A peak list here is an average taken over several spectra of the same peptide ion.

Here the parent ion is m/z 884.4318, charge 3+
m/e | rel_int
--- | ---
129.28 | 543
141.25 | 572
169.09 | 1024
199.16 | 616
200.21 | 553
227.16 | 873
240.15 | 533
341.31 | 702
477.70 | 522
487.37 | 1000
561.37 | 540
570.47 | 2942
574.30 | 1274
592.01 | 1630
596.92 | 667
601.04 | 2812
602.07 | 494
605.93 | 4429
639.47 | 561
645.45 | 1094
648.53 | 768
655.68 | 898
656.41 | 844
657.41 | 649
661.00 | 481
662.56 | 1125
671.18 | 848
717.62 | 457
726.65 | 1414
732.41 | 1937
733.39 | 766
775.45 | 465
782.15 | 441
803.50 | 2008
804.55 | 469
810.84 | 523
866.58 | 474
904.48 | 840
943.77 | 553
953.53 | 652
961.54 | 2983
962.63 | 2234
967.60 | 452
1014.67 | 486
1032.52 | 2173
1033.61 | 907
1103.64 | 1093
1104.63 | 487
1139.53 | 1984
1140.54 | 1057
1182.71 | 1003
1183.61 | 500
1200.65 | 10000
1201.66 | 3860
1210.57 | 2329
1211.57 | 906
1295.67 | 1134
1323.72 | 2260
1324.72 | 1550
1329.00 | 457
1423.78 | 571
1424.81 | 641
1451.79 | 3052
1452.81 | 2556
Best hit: PESWRPAEADALQPAAGTASASGPSAR
P(correct): 99%
PTMs: none
Calculated monoisotopic mass: 2650.2736 Da
Cleavages seen: 16 of 26
Order not fixed by the main ion series: P1-E2, S3-R5, P6-E8, A9-D10, G23-R27
Assignments: 199.16 = a2, 227.16 = b2, 487.37 = y5, 570.47 = b10++, 574.30 = y6, 592.01 = y14-H2O++, 601.04 = y14++, 605.93 = b11++, 645.45 = y7, 656.41 = b5, 662.56 = b12++, 726.65 = b13++, 732.41 = y8, 733.39 = y8 iso1, 803.50 = y9, 804.55 = y9 iso1, 904.48 = y10, 953.53 = b8, 961.54 = y11, 962.63 = y11 iso1, 1014.67 = y12-H2O, 1032.52 = y12, 1033.61 = y12 iso1, 1103.64 = y13, 1104.63 = y13 iso1, 1139.53 = b10, 1140.54 = b10 iso1, 1182.71 = a11 or y14-H2O, 1200.65 = y14, 1201.66 = y14 iso1, 1210.57 = b11, 1211.57 = b11 iso1, 1295.67 = a12, 1323.72 = b12, 1324.72 = b12 iso1, 1424.81 = y16-NH3, 1451.79 = b13, 1452.81 = b13 iso1

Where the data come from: Material from Zea mays was analysed. The technique used to fragment the peptides was HCD. The fragment scans are low resolution (about ±0.5 m/z).